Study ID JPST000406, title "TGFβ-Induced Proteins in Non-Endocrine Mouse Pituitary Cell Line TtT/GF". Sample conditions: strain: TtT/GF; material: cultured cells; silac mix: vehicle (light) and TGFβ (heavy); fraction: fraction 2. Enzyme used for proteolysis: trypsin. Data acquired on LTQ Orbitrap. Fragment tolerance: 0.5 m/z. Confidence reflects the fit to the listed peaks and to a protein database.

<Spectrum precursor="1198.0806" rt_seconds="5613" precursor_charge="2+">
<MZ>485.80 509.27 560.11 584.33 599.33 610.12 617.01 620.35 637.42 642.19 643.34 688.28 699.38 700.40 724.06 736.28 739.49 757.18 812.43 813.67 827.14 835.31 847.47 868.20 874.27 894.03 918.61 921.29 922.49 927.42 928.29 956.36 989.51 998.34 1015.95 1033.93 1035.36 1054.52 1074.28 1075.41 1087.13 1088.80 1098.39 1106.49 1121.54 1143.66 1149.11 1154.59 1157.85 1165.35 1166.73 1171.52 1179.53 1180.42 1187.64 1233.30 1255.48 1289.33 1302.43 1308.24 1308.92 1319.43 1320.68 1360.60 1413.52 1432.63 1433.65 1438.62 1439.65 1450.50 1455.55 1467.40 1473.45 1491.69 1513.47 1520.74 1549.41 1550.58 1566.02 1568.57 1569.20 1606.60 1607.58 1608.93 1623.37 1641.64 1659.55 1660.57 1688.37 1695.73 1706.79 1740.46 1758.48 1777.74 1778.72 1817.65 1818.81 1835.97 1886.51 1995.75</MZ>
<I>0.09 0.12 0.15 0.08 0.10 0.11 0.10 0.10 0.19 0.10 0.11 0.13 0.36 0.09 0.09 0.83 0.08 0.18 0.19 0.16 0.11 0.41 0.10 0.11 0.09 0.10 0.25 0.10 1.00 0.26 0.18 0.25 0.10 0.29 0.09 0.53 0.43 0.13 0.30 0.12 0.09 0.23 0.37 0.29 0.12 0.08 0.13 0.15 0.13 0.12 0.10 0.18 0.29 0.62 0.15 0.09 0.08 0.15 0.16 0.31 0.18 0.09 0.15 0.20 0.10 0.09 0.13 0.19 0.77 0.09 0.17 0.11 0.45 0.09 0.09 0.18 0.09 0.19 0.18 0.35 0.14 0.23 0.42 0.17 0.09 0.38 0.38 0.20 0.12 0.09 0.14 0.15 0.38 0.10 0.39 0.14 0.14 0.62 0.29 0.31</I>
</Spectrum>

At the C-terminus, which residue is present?
That is lysine (K).

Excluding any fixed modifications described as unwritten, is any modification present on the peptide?
Yes. What should be reported: carbamidomethylation on C5 and a heavy SILAC label on K22.

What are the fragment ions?
y4	509.27
y5	637.42
y6	736.28
y7	835.31
y8	922.49
y9	1035.36
y10	1106.49
y12	1308.24
y13	1439.65
y14	1568.57
y16	1778.72
y17	1835.97
y18	1995.75
y18^2	998.34
y19^2	1033.93
y20^2	1098.39
b5	560.11
b6	617.01
b8	827.14
b9	956.36
b10	1087.13
b12	1289.33
b14	1473.45
b16	1659.55
b17	1758.48
b18	1886.51
y14-H2O	1550.58
b14-H2O	1455.55
b16-H2O	1641.64
b16+i	1660.57

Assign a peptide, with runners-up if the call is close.
AQEAC[Carbamidomethyl]GPLEMDSALSVVQNLEK[Label:13C(6)], very strong

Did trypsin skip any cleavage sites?
Count: 0.